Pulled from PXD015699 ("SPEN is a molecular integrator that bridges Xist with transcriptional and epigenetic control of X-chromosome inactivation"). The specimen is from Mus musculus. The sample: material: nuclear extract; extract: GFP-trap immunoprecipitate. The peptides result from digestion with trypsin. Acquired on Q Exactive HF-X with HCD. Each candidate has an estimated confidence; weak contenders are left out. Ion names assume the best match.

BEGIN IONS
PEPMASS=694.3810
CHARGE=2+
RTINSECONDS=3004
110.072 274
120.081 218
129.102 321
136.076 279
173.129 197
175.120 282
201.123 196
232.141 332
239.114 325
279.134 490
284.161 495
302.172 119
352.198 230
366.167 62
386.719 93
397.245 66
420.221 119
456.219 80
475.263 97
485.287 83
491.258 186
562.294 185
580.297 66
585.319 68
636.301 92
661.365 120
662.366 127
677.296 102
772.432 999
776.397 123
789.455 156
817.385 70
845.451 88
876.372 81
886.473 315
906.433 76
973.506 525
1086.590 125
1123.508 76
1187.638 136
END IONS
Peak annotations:
  175.120 y1
  420.221 y4
  491.258 y5
  562.294 y6
  772.432 y8
  386.719 y8++
  886.473 y9
  973.506 y10
  1086.590 y11
  1187.638 y12
  201.123 b2
  302.172 b3
  585.319 y12-H2O++
  284.161 b3-H2O
  397.245 b4-H2O
  173.129 a2
Proposed peptides:
* VTTLSNPLAASASR: 99%
Mods: none
Molecular formula: C58H102N18O21
Precursor mass error: +0.5 ppm
Backbone bonds with an ion: 9 of 13
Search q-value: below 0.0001
Residues whose order the peaks leave open: V1-T2, P7-L8, S11-S13